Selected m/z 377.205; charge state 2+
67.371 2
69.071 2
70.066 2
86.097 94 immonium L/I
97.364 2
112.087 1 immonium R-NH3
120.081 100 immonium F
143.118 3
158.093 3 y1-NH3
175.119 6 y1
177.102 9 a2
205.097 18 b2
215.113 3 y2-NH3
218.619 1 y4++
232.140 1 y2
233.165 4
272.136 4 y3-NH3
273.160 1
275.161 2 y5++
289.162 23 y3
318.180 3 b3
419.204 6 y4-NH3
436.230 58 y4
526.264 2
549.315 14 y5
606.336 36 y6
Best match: FGIFGGR
Probability: 0.99
Alternatives: none in contention
Modified residues: none | Monoisotopic mass: 752.3970 Da | Explained intensity: 95% | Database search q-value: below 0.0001 | From protein: Tryptophan synthase beta chain (trpB, A1B8L3) | Precursor neutral mass: 752.395 Da | Order not shown by the fragments: none

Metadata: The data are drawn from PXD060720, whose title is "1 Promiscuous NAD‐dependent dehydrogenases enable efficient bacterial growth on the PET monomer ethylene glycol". Sample: Paracoccus denitrificans SD1. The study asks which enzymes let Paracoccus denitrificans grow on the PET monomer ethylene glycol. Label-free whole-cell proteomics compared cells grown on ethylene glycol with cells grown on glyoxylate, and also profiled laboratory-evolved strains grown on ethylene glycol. Conditions of this sample: material: cells. The peptides result from digestion with trypsin. Instrument and fragmentation method: Orbitrap Exploris 480, HCD.